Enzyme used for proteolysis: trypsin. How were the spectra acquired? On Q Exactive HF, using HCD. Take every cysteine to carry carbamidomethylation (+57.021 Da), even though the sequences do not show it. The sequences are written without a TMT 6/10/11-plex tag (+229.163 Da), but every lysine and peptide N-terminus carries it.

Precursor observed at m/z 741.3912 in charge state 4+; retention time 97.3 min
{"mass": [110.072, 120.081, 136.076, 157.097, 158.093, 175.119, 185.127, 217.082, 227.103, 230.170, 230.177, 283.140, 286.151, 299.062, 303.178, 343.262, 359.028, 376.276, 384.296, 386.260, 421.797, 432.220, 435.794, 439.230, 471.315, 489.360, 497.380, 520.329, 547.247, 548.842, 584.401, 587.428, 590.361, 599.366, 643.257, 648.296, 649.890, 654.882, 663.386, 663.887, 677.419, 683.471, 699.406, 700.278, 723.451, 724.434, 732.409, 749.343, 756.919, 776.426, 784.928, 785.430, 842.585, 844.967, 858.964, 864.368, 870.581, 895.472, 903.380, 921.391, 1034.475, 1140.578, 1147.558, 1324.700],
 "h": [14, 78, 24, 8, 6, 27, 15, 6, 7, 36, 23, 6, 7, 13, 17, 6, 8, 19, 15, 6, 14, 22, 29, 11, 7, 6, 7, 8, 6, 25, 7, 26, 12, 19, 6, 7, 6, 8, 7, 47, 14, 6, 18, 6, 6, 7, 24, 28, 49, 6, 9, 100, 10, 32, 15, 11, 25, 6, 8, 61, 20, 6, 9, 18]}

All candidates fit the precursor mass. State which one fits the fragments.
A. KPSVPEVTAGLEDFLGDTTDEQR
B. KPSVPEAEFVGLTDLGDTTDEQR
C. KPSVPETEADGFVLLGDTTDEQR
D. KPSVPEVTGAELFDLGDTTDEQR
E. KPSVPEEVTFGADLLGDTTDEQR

C (KPSVPETEADGFVLLGDTTDEQR).

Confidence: 0.99
Identified fragments:
mz,ion
120.081,immonium F
158.093,y(1)-NH3+
175.119,y(1)+
217.082,internal-DT
227.103,internal-PE
230.170,tag ion
286.151,y(2)-NH3+
303.178,y(2)+
386.260,b(3)++
432.220,y(3)+
435.794,b(4)++
547.247,y(4)+
548.842,b(6)++
587.428,b(1)+
590.361,b(7)-H2O++
599.366,b(7)++
643.257,internal-PETEAD
648.296,y(5)+
654.882,b(8)-H2O++
663.887,b(8)++
699.406,b(9)++
749.343,y(6)+
756.919,b(10)++
776.426,b(11)-H2O++
785.430,b(11)++
842.585,a(4)+
858.964,b(12)++
864.368,y(7)+
870.581,b(4)+
903.380,y(8)-H2O+
921.391,y(8)+
1034.475,y(9)+
1147.558,y(10)+